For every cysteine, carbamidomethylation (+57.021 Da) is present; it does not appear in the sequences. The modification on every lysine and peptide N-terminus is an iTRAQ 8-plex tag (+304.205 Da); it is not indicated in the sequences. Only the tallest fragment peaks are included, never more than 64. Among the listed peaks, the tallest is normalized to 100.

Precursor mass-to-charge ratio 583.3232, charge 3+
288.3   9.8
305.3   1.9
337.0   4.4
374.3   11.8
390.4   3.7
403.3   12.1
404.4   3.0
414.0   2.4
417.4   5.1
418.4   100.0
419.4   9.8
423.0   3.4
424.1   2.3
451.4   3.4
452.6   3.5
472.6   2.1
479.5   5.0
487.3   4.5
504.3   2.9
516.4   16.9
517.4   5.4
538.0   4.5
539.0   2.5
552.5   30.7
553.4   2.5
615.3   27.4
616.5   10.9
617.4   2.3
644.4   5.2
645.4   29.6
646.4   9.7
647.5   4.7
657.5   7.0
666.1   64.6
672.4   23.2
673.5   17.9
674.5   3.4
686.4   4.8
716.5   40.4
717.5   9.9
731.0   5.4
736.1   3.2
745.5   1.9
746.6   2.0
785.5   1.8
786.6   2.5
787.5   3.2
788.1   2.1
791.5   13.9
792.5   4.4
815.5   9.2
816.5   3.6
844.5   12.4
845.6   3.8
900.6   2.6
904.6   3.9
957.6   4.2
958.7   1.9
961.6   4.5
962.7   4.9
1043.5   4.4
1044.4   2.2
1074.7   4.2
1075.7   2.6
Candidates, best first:
  IPEM[Oxidation]LQAEIDLR (confidence 0.99)
Chemical formula: C69[13C]7H130N19[15N]O24S
Intensity explained: 67%
Bond coverage: 10 of 11
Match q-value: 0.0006
Neutral mass: 1746.948 Da
Marked peaks: y2 (288.3); a1 (390.4); y3 (403.3); y3 isotope (404.4); b1 (418.4); b1 isotope (419.4); y7^2 (423.0); y8^2 (479.5); y4 (516.4); y4 isotope (517.4); b7^2 (552.5); b3 (644.4); y5 (645.4); y5 isotope (646.4); y11^2 (666.1); y6 (716.5); y6 isotope (717.5); b10^2 (731.0); b11^2 (787.5); b4 (791.5); b4 isotope (792.5); y7 (844.5); y7 isotope (845.6); b5 (904.6); y8 (957.6); y8 isotope (958.7)

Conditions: Sample from Rattus rattus. The sample: material: INS-1E insulinoma cells; strain: INS-1E. Proteins were subjected to digestion with trypsin. Fragment spectra were generated by CID and measured on LTQ Orbitrap Velos. MS2 resolution: low (0.5 m/z tolerance).